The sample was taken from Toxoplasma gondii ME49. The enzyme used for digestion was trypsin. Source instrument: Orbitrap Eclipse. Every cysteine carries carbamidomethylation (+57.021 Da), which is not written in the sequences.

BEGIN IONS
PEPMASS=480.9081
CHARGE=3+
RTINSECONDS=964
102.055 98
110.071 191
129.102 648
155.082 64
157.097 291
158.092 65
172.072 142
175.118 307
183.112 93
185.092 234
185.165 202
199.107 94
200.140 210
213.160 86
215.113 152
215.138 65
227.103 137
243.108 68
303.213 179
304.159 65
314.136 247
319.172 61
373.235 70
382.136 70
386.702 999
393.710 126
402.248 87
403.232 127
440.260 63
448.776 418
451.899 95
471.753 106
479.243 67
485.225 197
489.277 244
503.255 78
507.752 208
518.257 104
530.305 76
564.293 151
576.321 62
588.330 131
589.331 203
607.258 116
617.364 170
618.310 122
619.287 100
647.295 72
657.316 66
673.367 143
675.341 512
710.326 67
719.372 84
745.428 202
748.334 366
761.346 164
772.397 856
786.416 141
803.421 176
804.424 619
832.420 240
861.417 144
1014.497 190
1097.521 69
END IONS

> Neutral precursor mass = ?
Subtract 1.00728 from the m/z and multiply the result by 3: 1439.702 Da.

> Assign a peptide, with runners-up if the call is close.
1. SPELGGGAPGEGEKR, probability 99%

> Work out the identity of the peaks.
102.055 is imm(E) | 157.097 is a2 | 158.092 is y1-NH3 | 172.072 is GGG internal | 175.118 is y1 | 185.092 is b2 | 243.108 is GGGA internal | 303.213 is y2 | 314.136 is b3 | 386.702 is y7++ | 451.899 is y14+++ | 479.243 is y10++ | 489.277 is y4 | 507.752 is y11++ | 564.293 is y12++ | 675.341 is y6 | 772.397 is y7 | 1014.497 is y11